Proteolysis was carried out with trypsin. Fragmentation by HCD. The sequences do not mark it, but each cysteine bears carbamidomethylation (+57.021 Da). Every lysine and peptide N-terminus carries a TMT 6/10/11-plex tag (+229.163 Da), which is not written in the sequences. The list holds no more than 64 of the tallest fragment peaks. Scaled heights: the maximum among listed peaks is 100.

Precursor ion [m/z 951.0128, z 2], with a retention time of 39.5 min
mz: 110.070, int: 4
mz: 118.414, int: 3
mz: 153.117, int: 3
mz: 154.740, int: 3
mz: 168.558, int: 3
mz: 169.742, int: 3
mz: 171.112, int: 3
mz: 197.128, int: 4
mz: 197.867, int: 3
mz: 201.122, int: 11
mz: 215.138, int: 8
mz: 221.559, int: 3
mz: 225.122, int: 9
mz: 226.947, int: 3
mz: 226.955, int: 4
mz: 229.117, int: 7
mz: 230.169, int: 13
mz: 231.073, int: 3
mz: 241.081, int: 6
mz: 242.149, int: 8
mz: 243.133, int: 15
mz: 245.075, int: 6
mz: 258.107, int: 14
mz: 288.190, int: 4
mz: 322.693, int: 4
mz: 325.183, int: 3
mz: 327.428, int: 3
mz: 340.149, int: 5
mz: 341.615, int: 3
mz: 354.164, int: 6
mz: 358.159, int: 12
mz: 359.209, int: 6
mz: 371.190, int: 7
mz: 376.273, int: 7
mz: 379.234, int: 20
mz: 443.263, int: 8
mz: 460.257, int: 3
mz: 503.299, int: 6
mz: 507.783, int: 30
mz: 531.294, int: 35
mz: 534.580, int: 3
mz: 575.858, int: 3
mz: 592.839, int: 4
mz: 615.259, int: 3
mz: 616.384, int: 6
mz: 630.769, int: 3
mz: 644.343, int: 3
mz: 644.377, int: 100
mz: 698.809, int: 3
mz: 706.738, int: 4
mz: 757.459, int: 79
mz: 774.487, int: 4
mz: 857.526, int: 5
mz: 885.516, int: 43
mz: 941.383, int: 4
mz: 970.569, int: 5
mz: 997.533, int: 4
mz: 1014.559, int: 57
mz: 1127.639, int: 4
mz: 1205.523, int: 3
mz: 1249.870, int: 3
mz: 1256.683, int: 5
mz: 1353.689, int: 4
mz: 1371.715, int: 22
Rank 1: ETALLQELEDLELGV
Estimated probability: 99%
Calculated mass: 1900.0244 Da | Precursor mass error: -7.0 ppm | Bond coverage: 11 of 14 | Precursor neutral mass: 1900.011 Da
Assigned peaks:
* 288.190 = y3
* 359.209 = b1
* 460.257 = b2
* 531.294 = b3
* 644.377 = b4
* 757.459 = b5
* 885.516 = b6
* 1014.559 = b7
* 1127.639 = b8
* 1256.683 = b9
* 1371.715 = b10
* 997.533 = b7-NH3
* 1353.689 = b10-H2O
* 503.299 = a3
* 616.384 = a4
* 857.526 = a6
* 171.112 = internal-LG
* 201.122 = internal-DL-CO
* 215.138 = internal-EL-CO
* 225.122 = internal-EL-H2O
* 229.117 = internal-DL
* 242.149 = internal-LQ
* 243.133 = internal-EL
* 245.075 = internal-ED
* 258.107 = internal-QE
* 340.149 = internal-LED-H2O
* 358.159 = internal-LED
* 371.190 = internal-LQE
* 230.169 = intact tag